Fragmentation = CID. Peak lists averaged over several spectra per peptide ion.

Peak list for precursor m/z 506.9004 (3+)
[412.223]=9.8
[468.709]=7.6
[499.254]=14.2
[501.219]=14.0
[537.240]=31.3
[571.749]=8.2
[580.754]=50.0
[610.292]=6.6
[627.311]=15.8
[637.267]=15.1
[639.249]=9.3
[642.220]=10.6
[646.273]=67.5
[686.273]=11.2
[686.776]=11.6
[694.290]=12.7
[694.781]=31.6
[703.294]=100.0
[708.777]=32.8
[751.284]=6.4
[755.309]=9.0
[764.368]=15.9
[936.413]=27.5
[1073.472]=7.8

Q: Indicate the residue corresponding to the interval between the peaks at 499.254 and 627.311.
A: The distance between the peaks is 128.057, which fits the residue mass of glutamine (Q), 128.059.

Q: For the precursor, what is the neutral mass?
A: That works out to 1517.679 Da: (m/z − 1.00728) × 3.

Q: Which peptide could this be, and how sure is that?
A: {"LNMSHGDHQSHQK": "99%"}

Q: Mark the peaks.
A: 412.223: y3, 499.254: y4, 627.311: y5, 764.368: y6, 936.413: y8, 468.709: y8^2, 1073.472: y9, 537.240: y9^2, 580.754: y10^2, 646.273: y11^2, 703.294: y12^2, 755.309: b7, 686.776: b12^2, 571.749: y10-H2O^2, 637.267: y11-H2O^2, 694.290: y12-H2O^2, 694.781: y12-NH3^2, 501.219: prec-NH3^3

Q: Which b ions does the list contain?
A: b7 and b12.

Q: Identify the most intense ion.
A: m/z 703.294 is assigned as y12^2, that is, the last 12 residues (NMSHGDHQSHQK), charge 2+.

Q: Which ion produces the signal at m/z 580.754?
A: It is y10^2 at m/z 580.754: the last 10 residues (SHGDHQSHQK), charge 2+.